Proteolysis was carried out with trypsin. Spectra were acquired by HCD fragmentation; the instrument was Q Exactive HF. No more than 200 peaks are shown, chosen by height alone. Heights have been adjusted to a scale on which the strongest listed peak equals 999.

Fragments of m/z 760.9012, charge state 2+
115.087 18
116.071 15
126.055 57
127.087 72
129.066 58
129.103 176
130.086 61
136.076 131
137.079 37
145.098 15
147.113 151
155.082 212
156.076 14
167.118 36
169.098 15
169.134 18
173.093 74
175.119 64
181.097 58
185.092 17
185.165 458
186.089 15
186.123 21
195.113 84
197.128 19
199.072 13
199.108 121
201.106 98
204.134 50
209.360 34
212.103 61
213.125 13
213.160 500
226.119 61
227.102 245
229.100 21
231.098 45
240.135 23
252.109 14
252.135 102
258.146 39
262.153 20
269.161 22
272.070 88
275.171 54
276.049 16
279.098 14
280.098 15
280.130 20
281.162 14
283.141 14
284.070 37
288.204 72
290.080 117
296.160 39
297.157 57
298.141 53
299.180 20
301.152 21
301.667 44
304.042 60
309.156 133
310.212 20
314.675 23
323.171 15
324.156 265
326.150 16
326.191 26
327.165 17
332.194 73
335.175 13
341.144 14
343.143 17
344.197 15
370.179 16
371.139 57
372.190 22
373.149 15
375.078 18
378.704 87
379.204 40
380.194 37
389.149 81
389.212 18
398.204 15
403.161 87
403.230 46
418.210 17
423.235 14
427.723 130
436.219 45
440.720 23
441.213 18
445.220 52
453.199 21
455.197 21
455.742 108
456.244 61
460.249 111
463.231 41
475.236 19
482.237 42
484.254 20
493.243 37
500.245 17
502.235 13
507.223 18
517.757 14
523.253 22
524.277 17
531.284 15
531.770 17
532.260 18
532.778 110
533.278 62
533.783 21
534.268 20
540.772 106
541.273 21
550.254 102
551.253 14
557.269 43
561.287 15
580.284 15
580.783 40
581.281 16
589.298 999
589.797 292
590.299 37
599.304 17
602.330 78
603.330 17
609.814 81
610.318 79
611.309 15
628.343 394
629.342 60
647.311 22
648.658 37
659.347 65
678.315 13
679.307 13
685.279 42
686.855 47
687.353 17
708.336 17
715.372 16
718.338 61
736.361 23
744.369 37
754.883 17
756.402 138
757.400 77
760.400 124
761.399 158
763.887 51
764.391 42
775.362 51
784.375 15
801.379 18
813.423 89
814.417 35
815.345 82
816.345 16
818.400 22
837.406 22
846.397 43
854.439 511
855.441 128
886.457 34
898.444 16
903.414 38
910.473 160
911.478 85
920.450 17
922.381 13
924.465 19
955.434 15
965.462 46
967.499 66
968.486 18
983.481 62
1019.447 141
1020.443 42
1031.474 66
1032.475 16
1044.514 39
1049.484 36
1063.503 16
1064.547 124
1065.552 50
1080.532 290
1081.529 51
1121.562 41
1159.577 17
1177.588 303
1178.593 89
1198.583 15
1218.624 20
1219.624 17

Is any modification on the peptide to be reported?
No modifications to list.

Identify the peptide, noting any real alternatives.
VIMPPEPEPAGAGQK (99%)

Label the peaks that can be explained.
147.11	y1
275.17	y2
332.19	y3
403.23	y4
460.25	y5
531.28	y6
628.34	y7
314.68	y7++
854.44	y9
427.72	y9++
983.48	y10
1080.53	y11
540.77	y11++
1177.59	y12
589.30	y12++
213.16	b2
344.20	b3
129.10	y1-H2O
130.09	y1-NH3
258.15	y2-NH3
837.41	y9-NH3
965.46	y10-H2O
1063.50	y11-NH3
531.77	y11-H2O++
532.26	y11-NH3++
1159.58	y12-H2O
580.78	y12-NH3++
326.19	b3-H2O
185.17	a2
129.07	int(AG)
167.12	int(PP-CO)
169.10	int(PA)
186.09	int(GQ)
195.11	int(PP)
199.11	int(PE-CO)
201.11	int(MP-CO)
226.12	int(PAG)
227.10	int(PE)
229.10	int(MP)
280.13	int(EPA-H2O)
297.16	int(PAGA)
298.14	int(EPA)
324.16	int(PPE)
453.20	int(PEPE)
455.20	int(MPPE)
482.24	int(PAGAGQ)
523.25	int(PEPAGA)
550.25	int(PPEPE)
541.27	y11++ isotope
551.25	int(PPEPE) isotope
581.28	y12-NH3++ isotope
589.80	y12++ isotope
590.30	y12++ 2nd isotope
629.34	y7 isotope
855.44	y9 isotope
1081.53	y11 isotope
1178.59	y12 isotope

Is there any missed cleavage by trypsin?
Missed cleavages: none.

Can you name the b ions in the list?
b2 and b3.

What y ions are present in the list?
y1, y2, y3, y4, y5, y6, y7, y9, y10, y11 and y12.

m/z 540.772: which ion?
Peak at m/z 540.772, assigned y11++: the last 11 residues (PEPEPAGAGQK), charge 2+.